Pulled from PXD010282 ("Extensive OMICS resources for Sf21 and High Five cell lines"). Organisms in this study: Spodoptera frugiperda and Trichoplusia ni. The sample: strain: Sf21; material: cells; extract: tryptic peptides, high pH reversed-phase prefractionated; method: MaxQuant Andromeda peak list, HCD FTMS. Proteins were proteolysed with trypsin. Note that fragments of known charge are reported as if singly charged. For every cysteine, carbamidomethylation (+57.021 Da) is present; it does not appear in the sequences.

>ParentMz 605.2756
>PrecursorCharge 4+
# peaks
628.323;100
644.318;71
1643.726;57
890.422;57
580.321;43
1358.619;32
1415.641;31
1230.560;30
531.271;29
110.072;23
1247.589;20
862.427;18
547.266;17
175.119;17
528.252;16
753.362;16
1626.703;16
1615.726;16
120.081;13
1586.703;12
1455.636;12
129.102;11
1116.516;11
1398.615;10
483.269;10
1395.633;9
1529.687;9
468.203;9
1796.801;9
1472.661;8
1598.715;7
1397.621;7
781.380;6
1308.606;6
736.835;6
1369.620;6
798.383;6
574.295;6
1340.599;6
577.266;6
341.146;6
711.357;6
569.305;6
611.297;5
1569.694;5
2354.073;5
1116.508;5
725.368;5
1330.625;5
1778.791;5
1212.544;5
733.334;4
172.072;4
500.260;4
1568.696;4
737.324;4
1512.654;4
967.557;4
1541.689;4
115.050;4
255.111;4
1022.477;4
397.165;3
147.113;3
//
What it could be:
- GRENAPQHPENQGGGGGM(+15.99)PPMQR - probable
- GRENAPQHPENQGGGGGMPPM(+15.99)QR - unlikely
The doubt is over which residue is modified.
Modifications: oxidation on M18
Monoisotopic mass: 2417.0713 Da
Precursor mass error: +0.8 ppm
Cleavages seen: 14 of 22
Organism: Spodoptera frugiperda
Ion assignments, assuming the first: 175.119 = y1 | 531.271 = y4 | 628.323 = y5 | 528.252 = b5 | 753.362 = b7 | 890.422 = b8 | 1116.516 = b10 | 1230.560 = b11 | 1358.619 = b12 | 1415.641 = b13 | 1472.661 = b14 | 736.835 = b14++ | 1529.687 = b15 | 1586.703 = b16 | 1643.726 = b17 | 611.297 = y5-NH3 | 711.357 = y6-CH4SO | 1212.544 = b11-H2O | 1340.599 = b12-H2O | 1397.621 = b13-H2O | 1398.615 = b13-NH3 | 1455.636 = b14-NH3 | 1512.654 = b15-NH3 | 1568.696 = b16-H2O | 1626.703 = b17-NH3 | 500.260 = a5 | 725.368 = a7 | 862.427 = a8 | 1330.625 = a12 | 1615.726 = a17 | 115.050 = int. GG | 172.072 = int. GGG | 341.146 = int. PEN | 110.072 = immonium H | 1569.694 = b16-H2O 13C